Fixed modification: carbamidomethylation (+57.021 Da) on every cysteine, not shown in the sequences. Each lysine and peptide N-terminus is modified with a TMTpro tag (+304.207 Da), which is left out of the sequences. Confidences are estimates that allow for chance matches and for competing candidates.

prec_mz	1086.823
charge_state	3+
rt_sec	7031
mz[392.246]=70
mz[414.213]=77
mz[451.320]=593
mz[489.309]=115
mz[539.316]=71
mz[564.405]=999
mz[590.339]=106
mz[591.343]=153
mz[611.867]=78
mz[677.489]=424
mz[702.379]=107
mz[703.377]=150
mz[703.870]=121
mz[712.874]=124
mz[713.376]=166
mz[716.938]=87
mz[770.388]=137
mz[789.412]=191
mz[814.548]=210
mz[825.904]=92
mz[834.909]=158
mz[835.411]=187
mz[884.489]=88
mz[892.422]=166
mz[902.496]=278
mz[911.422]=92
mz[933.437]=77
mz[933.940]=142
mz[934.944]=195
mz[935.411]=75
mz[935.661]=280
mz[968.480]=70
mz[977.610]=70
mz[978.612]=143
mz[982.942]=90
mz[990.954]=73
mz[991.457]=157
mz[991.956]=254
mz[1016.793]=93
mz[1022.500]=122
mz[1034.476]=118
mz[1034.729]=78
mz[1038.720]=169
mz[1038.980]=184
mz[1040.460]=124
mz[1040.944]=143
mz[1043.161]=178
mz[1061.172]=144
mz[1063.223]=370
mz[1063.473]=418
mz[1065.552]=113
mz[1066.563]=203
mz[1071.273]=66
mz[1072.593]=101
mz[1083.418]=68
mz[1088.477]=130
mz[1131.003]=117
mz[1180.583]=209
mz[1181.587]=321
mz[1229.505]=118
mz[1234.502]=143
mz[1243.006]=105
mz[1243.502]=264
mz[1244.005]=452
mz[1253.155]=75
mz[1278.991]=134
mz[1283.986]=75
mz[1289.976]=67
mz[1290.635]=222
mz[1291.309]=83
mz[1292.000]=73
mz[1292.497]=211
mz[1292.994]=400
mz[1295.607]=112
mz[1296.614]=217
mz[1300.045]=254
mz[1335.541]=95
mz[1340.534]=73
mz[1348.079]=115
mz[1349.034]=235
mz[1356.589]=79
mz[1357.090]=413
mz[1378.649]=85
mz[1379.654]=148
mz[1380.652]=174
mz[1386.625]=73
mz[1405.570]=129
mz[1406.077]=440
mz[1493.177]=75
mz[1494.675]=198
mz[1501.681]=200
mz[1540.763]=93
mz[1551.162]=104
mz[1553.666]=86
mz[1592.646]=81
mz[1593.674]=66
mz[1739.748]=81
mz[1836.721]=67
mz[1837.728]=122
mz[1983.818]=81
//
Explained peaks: 392.25 (b1) | 414.21 (internal YHI) | 451.32 (y1) | 489.31 (y5++) | 539.32 (b2) | 564.41 (y2) | 590.34 (y7++) | 677.49 (y3) | 702.38 (b3) | 789.41 (b4) | 814.55 (y4) | 884.49 (b5-H2O) | 902.50 (b5) | 933.44 (y13-H3PO4++) | 933.94 (y13-H3PO4++ isotope) | 977.61 (y5) | 990.95 (y14-H3PO4++) | 991.46 (y14-H3PO4++ isotope) | 991.96 (y14-H3PO4++ 2nd isotope) | 1065.55 (b6) | 1180.58 (b7) | 1295.61 (b8) | 1378.65 (b9-H3PO4)
Leading candidate: SFYSIYDDT(+79.97)DEDEDSDYHILK
Match confidence: favoured
Alternative assignments: SFYSIYDDTDEDEDS(+79.97)DYHILK (outside chance)
Species: Plasmodium falciparum | Neutral mass: 3257.447 Da

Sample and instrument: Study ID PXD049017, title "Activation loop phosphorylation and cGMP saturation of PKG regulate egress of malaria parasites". Source species: Plasmodium falciparum 3D7. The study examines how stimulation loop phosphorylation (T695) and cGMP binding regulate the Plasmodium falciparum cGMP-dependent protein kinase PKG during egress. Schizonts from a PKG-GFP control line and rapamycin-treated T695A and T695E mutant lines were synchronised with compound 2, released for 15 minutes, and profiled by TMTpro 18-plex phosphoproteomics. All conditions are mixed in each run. The sample: strain: 3D7; material: schizonts; treatment: compound 2 for 2 h then washout for 15 min; extract: phosphopeptides (SMOAC TiO2 and Fe-NTA), high pH reversed-phase fraction; tmt mix: PKG-GFP control, pkg T695A and pkg T695E lines (rapamycin treated), 3 biological x 2 technical replicates; fraction: 4. Protein cleavage by trypsin. MS2 spectra: CID, acquired on Orbitrap Eclipse.